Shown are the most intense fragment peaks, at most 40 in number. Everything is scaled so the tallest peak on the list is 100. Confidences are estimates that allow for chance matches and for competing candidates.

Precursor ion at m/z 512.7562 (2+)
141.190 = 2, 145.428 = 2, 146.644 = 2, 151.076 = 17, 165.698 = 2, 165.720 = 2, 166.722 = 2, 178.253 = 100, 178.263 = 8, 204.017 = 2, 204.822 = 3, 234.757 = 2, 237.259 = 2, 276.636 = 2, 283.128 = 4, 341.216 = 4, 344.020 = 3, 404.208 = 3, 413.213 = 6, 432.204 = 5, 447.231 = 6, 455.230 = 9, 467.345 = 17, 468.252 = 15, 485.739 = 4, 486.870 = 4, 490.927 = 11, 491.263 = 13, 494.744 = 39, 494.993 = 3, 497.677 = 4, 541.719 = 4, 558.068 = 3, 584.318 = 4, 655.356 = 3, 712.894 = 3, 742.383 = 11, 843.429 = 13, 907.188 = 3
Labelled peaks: 283.128 y2 +TY, 584.318 b5, 655.356 b6 +A, 742.383 b7 +S, 843.429 b8 +T, 413.213 b8-H2O++
Suggested sequence: TRTPQASTY, strong
Modifications: none | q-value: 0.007 | From protein: Microtubule-associated protein 1B (MAP1B, P46821) | Protein positions: 2049-2057 | Neutral mass: 1023.498 Da | Residues whose order the peaks leave open: T1-Q5

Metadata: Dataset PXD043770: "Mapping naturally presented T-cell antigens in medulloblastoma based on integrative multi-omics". The sample analysed here came from Homo sapiens. Experimental condition: material: brain tumor tissue; clinical group: medulloblastoma; extract: HLA class I immunoprecipitation (W6/32). No digest: the peptides were measured without adding a protease. Instrument: Orbitrap Fusion Lumos, CID.